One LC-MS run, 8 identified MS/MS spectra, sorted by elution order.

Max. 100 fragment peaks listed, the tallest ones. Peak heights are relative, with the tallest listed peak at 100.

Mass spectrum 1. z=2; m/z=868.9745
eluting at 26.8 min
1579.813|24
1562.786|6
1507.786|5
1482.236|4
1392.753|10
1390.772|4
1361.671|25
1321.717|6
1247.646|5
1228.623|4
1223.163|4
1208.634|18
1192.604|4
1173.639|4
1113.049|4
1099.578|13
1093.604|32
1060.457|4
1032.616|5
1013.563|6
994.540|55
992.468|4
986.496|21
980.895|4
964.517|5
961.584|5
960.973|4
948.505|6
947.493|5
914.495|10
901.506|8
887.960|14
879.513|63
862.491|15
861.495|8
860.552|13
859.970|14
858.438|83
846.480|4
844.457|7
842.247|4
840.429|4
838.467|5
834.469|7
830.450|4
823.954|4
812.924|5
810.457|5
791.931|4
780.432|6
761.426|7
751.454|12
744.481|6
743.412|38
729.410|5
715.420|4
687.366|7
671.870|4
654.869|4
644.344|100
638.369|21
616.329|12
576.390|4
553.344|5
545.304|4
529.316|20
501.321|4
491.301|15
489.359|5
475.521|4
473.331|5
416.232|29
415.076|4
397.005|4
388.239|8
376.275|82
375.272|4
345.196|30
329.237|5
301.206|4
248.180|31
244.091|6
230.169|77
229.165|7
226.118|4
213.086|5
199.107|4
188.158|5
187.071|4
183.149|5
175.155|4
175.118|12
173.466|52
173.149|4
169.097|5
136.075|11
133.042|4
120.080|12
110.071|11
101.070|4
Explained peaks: y1 +K(tmt) at 376.275 | y2 +D at 491.301 | y3 +F at 638.369 | y4 +I at 751.454 | y5 +Q at 879.513 | y6 +N(deam) at 994.540 | y7 +V at 1093.604 | y8 +D at 1208.634 | y9 +L at 1321.717 | y10 +A at 1392.753 | b1 +(tmt)-D at 345.196 | b2 +A at 416.232 | b3 +L at 529.316 | b4 +D at 644.344 | b5 +V at 743.412 | b6 +N(deam) at 858.438 | b7 +Q at 986.496 | b8 +I at 1099.578 | b10 +FD at 1361.671 | y5-H2O at 861.495 | y5-NH3 at 862.491 | b6-H2O at 840.429 | a2 at 388.239 | a3 at 501.321 | a5 at 715.420 | precursor-H2O^2 at 859.970 | N(deam)Q internal at 244.091 | Q immonium at 101.070 | F immonium at 120.080 | cleaved tag at 230.169
Likeliest peptide: (tmt)-DALDVN(deam)QIFDK(tmt)
Reliability: almost certain, 99%
Error: -3.1 ppm
Protein match: Aminopeptidase (CTHT_0020550, G0S3C8)

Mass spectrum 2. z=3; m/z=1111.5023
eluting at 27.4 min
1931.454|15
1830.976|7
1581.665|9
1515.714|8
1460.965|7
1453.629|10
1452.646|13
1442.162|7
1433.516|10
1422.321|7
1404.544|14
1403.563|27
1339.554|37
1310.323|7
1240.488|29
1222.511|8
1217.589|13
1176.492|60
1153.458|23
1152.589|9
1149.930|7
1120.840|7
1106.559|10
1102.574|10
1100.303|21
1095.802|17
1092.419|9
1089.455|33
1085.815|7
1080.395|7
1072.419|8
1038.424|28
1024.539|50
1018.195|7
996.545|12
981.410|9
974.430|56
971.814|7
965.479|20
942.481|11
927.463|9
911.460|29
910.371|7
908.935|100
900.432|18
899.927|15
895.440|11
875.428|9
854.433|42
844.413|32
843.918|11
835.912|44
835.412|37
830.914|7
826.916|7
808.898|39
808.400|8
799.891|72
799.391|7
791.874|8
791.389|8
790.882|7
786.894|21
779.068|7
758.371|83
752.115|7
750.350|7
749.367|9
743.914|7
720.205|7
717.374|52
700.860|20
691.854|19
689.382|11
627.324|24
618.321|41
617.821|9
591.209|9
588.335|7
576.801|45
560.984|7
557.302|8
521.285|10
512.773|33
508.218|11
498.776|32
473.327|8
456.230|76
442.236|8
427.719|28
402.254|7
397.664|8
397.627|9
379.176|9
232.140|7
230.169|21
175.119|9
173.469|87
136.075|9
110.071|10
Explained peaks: y1 +R at 175.119 | y2 +G at 232.140 | y3 +M(ox) at 379.176 | y4 +E at 508.218 | y6 +EI at 750.350 | y7 +C(cam) at 910.371 | y8 +A at 981.410 | y9 +G at 1038.424 | y10 +N(deam) at 1153.458 | y11 +S at 1240.488 | y12 +Y at 1403.563 | b2 +(tmt)-TA at 402.254 | b3 +W at 588.335 | b4 +E at 717.374 | b5 +H at 854.433 | b5^2 at 427.719 | b6 +G at 911.460 | b6^2 at 456.230 | b7 +I at 1024.539 | b7^2 at 512.773 | b8 +Q at 1152.589 | b8^2 at 576.801 | b9^2 +T at 627.324 | b10^2 +F at 700.860 | b11^2 +D at 758.371 | b12^2 +T at 808.898 | b13^2 +A at 844.413 | b14^2 +E at 908.935 | b15^2 +I at 965.479 | y5-CH4SO at 557.302 | y9-CH4SO at 974.430 | y10-CH4SO at 1089.455 | y11-CH4SO at 1176.492 | y12-CH4SO at 1339.554 | y13-CH4SO at 1452.646 | b9-H2O^2 at 618.321 | b10-H2O^2 at 691.854 | b11-H2O^2 at 749.367 | b12-H2O^2 at 799.891 | b13-H2O^2 at 835.412 | b14-H2O^2 at 899.927 | a4 at 689.382 | a7 at 996.545 | H immonium at 110.071 | Y immonium at 136.075 | cleaved tag at 230.169 | b13-H2O^2 isotope at 835.912 | b14-H2O^2 isotope at 900.432
Likeliest peptide: (tmt)-TAWEHGIQTFDTAEIYSN(deam)GAC(cam)EIEM(ox)GR
Reliability: highly likely, 90%
Error: -3.4 ppm
Protein match: NADP-dependent oxidoreductase domain-containing protein (CTHT_0073980, G0SI00)

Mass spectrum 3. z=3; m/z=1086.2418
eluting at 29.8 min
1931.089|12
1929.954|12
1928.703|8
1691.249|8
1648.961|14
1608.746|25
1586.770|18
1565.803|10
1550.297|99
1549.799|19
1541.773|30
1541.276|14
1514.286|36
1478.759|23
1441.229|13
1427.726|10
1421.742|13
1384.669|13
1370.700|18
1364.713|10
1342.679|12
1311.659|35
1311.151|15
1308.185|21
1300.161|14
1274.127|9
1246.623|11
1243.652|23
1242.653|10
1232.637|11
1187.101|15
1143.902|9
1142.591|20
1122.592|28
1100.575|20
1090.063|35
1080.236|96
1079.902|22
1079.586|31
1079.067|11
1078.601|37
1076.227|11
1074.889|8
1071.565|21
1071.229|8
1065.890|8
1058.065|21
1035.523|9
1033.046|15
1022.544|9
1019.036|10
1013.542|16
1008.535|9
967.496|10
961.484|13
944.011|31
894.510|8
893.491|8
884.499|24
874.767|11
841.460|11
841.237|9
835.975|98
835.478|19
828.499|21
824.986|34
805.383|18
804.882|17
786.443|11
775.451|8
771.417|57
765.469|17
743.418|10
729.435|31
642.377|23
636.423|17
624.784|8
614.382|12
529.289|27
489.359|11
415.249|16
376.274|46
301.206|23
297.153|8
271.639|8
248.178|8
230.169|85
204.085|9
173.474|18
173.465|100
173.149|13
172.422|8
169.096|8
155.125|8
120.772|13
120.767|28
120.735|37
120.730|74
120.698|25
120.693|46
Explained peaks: y1 +K(tmt) at 376.274 | y2 +L at 489.359 | y3 +F at 636.423 | y4 +E at 765.469 | y5 +E at 894.510 | y7 +PS at 1078.601 | y9^2 +K(tmt)N at 775.451 | y10 +V at 1648.961 | y10^2 at 824.986 | y11^2 +D(na) at 893.491 | y12^2 +T at 944.011 | y13^2 +E at 1008.535 | y14^2 +V at 1058.065 | y15^2 +E at 1122.592 | y16^2 +E at 1187.101 | y17^2 +I at 1243.652 | y18^2 +E at 1308.185 | y19^2 +L at 1364.713 | y20^2 +N at 1421.742 | y21^2 +N at 1478.759 | b1 +(tmt)-A at 301.206 | b2 +N at 415.249 | b3 +N at 529.289 | b4 +L at 642.377 | b5 +E at 771.417 | b6 +I at 884.499 | b7 +E at 1013.542 | b8 +E at 1142.591 | b10 +VE at 1370.700 | b12 +TD(na) at 1608.746 | b14^2 +VK(tmt) at 1033.046 | b15^2 +N at 1090.063 | b18^2 +PSE at 1246.623 | b19^2 +E at 1311.151 | b20^2 +F at 1384.669 | b21^2 +L at 1441.229 | a4 at 614.382 | a5 at 743.418 | precursor-H2O^3 at 1080.236 | cleaved tag at 230.169 | b19^2 isotope at 1311.659
Likeliest peptide: (tmt)-ANNLEIEEVETDVK(tmt)NPSEEFLK(tmt) with a sodium ion in place of a proton (+21.982 Da) (unlocalised)
Reliability: highly likely, 90%
Protein match: Elongation factor 1-gamma-like protein (CTHT_0067860, G0SGX0)

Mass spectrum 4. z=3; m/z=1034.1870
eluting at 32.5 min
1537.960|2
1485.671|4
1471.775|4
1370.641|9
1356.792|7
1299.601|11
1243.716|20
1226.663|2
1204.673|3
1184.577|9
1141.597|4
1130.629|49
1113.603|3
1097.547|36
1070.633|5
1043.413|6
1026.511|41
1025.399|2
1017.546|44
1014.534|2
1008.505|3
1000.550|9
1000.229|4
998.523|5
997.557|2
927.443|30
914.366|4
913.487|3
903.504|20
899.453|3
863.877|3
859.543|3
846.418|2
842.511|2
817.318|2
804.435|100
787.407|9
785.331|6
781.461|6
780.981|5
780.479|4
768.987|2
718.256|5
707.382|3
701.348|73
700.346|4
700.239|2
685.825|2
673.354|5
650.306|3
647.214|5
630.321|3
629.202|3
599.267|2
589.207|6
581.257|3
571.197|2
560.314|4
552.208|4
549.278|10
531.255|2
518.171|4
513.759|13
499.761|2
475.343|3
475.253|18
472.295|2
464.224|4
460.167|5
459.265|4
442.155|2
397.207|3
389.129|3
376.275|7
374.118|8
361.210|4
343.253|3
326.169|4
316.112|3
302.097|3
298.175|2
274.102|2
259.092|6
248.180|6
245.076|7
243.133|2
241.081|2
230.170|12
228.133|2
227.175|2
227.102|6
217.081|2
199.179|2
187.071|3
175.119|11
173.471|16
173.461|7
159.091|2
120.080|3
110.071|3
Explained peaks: y1 +R at 175.119 | y4 +GQV at 459.265 | y5 +T at 560.314 | y6 +F at 707.382 | y7 +P at 804.435 | y8 +V at 903.504 | y9 +N at 1017.546 | y10 +I at 1130.629 | y11 +I at 1243.716 | y12 +L at 1356.792 | b1 +(tmt)-M at 361.210 | b2 +N at 475.253 | b4 +PE at 701.348 | b6 +PE at 927.443 | b7 +V at 1026.511 | b8 +A at 1097.547 | b9 +S at 1184.577 | b10 +D at 1299.601 | b11 +A at 1370.641 | b12 +D at 1485.671 | y7-NH3 at 787.407 | y10-NH3 at 1113.603 | b7-H2O at 1008.505 | a4 at 673.354 | a6 at 899.453 | DA internal at 187.071 | LI-CO internal at 199.179 | DE-CO internal at 217.081 | PE internal at 227.102 | LI internal at 227.175 | IN internal at 228.133 | EE-H2O internal at 241.081 | EL internal at 243.133 | DE internal at 245.076 | EE internal at 259.092 | ASD internal at 274.102 | DAD internal at 302.097 | ADE internal at 316.112 | PEV internal at 326.169 | DEE internal at 374.118 | SDAD internal at 389.129 | PEVA internal at 397.207 | PFTGQ internal at 531.255 | PEVASD internal at 599.267 | PFTGQV internal at 630.321 | F immonium at 120.080 | cleaved tag at 230.170
Likeliest peptide: (tmt)-MNPEPEVASDADEELIINVPFTGQVR at M+1
Reliability: almost certain, 99%
Protein match: PITH domain-containing protein (CTHT_0002510, G0RZC8)

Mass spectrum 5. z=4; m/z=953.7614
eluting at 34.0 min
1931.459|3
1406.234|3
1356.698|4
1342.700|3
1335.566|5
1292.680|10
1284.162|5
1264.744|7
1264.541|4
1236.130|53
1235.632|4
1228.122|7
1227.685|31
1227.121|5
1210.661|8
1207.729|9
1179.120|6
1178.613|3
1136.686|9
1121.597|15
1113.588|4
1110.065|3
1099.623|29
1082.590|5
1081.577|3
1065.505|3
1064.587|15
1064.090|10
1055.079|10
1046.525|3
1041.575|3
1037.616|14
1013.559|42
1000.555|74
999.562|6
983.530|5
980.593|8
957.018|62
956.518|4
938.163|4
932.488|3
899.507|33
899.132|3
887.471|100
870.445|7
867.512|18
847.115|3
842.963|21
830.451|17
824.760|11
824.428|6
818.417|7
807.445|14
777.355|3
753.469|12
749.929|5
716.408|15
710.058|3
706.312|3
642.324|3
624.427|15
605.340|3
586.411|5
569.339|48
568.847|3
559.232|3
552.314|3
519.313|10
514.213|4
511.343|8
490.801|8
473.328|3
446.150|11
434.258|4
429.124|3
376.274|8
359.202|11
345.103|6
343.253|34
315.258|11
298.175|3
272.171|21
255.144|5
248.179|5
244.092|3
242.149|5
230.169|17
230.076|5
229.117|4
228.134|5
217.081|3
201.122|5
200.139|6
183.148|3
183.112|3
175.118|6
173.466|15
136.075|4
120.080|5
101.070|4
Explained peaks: y1 +R at 175.118 | y2 +P at 272.171 | y3 +S at 359.202 | y5 +PL at 569.339 | y6 +F at 716.408 | y7 +N at 830.451 | y8 +G at 887.471 | y9 +L at 1000.555 | y10 +V at 1099.623 | y11 +Q at 1227.685 | b1 +(tmt)-I at 343.253 | b3 +PA at 511.343 | b4 +I at 624.427 | b5 +E at 753.469 | b6 +N at 867.512 | b7 +L at 980.593 | b8 +G at 1037.616 | b9 +V at 1136.686 | b10 +A at 1207.729 | b11 +G at 1264.744 | b13^2 +PH at 749.929 | b14^2 +D at 807.445 | b15^2 +A at 842.963 | b16^2 +I at 899.507 | b17^2 +D at 957.018 | b18^2 +L at 1013.559 | b19^2 +T at 1064.090 | b20^2 +D at 1121.597 | b21^2 +N at 1178.613 | b22^2 +D at 1236.130 | b23^2 +I at 1292.680 | b24^2 +Q at 1356.698 | b25^2 +V at 1406.234 | y2-NH3 at 255.144 | y4-NH3^2 at 228.134 | y5-NH3 at 552.314 | y8-NH3 at 870.445 | y9-NH3 at 983.530 | y10-NH3 at 1082.590 | y11-NH3 at 1210.661 | y11-H2O^2 at 605.340 | b19-H2O^2 at 1055.079 | b22-H2O^2 at 1227.121 | b23-NH3^2 at 1284.162 | a1 at 315.258 | LS-H2O internal at 183.112 | LS internal at 201.122 | TD internal at 217.081 | ID internal at 229.117 | DN internal at 230.076 | IQ internal at 242.149 | EN internal at 244.092 | PLS internal at 298.175 | DND internal at 345.103 | TDND internal at 446.150 | Q immonium at 101.070 | F immonium at 120.080 | cleaved tag at 230.169 | b19^2 isotope at 1064.587 | b21^2 isotope at 1179.120
Likeliest peptide: (tmt)-IPAIENLGVAGPHDAIDLTDNDIQVLGNFPLSPR at M+1
Reliability: almost certain, 99%
Protein match: U2 small nuclear ribonucleoprotein A' (CTHT_0034680, G0S6F0)

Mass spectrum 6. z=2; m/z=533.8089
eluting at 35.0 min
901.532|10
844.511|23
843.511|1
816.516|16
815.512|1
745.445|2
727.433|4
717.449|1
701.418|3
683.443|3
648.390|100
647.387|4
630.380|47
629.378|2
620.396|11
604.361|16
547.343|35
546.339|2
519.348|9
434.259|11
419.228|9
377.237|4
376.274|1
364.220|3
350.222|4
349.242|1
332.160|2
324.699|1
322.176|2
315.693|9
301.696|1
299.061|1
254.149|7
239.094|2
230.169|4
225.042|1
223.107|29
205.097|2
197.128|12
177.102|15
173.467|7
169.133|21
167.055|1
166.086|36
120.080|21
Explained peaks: y1 +F at 166.086 | y2 +G at 223.107 | y3 +V at 322.176 | y4 +P at 419.228 | b1 +(tmt)-F at 377.237 | b2 +G at 434.259 | b3 +L at 547.343 | b4 +T at 648.390 | b5 +P at 745.445 | b6 +V at 844.511 | b7 +G at 901.532 | y2-H2O at 205.097 | b4-H2O at 630.380 | b5-H2O at 727.433 | a1 at 349.242 | a3 at 519.348 | a4 at 620.396 | a5 at 717.449 | a6 at 816.516 | PV-CO internal at 169.133 | PV internal at 197.128 | PVG internal at 254.149 | F immonium at 120.080 | cleaved tag at 230.169
Likeliest peptide: (tmt)-FGLTPVGF
Reliability: almost certain, 99%
Error: -2.7 ppm
Protein match: Large ribosomal subunit protein mL38 (CTHT_0028920, G0S7V2)
Cleavage: one end was not made by the enzyme

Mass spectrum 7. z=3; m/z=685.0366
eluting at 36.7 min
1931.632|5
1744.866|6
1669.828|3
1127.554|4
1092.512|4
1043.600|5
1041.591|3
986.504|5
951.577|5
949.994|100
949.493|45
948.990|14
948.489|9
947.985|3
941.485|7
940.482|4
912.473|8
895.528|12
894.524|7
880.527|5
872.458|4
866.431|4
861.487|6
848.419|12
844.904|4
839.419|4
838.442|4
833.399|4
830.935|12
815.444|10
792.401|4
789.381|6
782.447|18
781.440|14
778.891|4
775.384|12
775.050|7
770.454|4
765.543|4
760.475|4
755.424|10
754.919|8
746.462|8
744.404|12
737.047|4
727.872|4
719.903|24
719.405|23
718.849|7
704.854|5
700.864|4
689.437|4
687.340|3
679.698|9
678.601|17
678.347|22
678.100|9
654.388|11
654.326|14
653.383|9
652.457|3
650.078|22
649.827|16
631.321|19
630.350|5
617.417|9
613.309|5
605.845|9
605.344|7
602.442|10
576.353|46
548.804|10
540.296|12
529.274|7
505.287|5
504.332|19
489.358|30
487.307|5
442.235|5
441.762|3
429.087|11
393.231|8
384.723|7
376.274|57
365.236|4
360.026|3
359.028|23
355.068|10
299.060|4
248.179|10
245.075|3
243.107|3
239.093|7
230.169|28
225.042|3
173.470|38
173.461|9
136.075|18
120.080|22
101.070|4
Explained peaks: y1 +K(tmt) at 376.274 | y2 +Q at 504.332 | y3 +L at 617.417 | y4 +E at 746.462 | y5 +D at 861.487 | y9^2 at 700.864 | y11^2 +FI at 830.935 | b1 +(tmt)-Y at 393.231 | b2 +F at 540.296 | b3 +I at 653.383 | b4 +Q at 781.440 | b5 +L at 894.524 | b6 +F at 1041.591 | y2-NH3 at 487.307 | a1 at 365.236 | Q immonium at 101.070 | F immonium at 120.080 | Y immonium at 136.075 | cleaved tag at 230.169
Likeliest peptide: (tmt)-YFIQLFEDELQK(tmt) with a sodium ion in place of a proton (+21.982 Da); the site is not settled
Reliability: highly likely, 90%
Protein match: Tyrosinase copper-binding domain-containing protein (CTHT_0018720, G0S2W4)

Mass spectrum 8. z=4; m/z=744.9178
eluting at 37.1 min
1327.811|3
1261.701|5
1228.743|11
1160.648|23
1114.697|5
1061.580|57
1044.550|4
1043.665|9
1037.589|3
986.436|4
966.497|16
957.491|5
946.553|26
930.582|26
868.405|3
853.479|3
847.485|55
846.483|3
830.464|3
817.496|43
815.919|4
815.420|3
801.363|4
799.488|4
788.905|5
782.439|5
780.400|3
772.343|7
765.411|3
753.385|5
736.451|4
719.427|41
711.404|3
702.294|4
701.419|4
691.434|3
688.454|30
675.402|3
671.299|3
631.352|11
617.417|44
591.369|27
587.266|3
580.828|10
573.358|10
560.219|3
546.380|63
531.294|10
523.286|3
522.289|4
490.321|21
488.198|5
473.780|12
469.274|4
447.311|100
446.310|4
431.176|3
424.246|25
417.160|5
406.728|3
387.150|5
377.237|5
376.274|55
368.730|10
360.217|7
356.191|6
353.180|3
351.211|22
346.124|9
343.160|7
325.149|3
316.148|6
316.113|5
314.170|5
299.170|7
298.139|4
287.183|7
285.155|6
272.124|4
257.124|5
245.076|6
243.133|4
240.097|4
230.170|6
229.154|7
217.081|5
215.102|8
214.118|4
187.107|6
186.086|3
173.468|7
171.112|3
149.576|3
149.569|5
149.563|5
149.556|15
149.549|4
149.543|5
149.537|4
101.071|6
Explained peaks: y1 +K(tmt) at 376.274 | y2 +A at 447.311 | y3 +V at 546.380 | y4 +A at 617.417 | y5 +A at 688.454 | y6 +E at 817.496 | y7 +I at 930.582 | y8 +L at 1043.665 | y9 +A at 1114.697 | y10 +N at 1228.743 | y11 +V at 1327.811 | b1 +(tmt)-F at 377.237 | b2 +L at 490.321 | b3 +T at 591.369 | b4 +Q at 719.427 | b5 +Q at 847.485 | b6 +V at 946.553 | b7 +D at 1061.580 | b8 +V at 1160.648 | b9 +T at 1261.701 | y6-H2O at 799.488 | b3-H2O at 573.358 | b4-H2O at 701.419 | b5-NH3 at 830.464 | b7-NH3 at 1044.550 | a4 at 691.434 | AV internal at 171.112 | NA internal at 186.086 | VD-CO internal at 187.107 | VN internal at 214.118 | VD internal at 215.102 | TD internal at 217.081 | IE internal at 243.133 | DE internal at 245.076 | QQ internal at 257.124 | EAA internal at 272.124 | AVN internal at 285.155 | DVT-H2O internal at 298.139 | NAL internal at 299.170 | VDV internal at 314.170 | DEA internal at 316.113 | DVT internal at 316.148 | QVD internal at 343.160 | TDE internal at 346.124 | QQV internal at 356.191 | DEAA internal at 387.150 | TDEA internal at 417.160 | DVTD internal at 431.176 | Q immonium at 101.071 | cleaved tag at 230.170
Likeliest peptide: (tmt)-FLTQQVDVTDEAAVNALIEAAVAK(tmt) at M+2
Reliability: almost certain, 99%
Protein match: Short chain dehydrogenase-like protein (CTHT_0014840, G0S1U4)

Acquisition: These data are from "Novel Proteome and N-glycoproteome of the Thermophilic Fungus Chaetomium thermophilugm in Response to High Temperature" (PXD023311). Sample origin: Thermochaetoides thermophila. Recorded for this sample: strain: CGMCC 3.17990; material: mycelium; medium: CCM medium; time: 3 days growth; temperature: 30, 50 and 55 °C mixed in one TMT set; fraction: 6. Protease used: trypsin. How were the spectra acquired? On Q Exactive Plus, using HCD.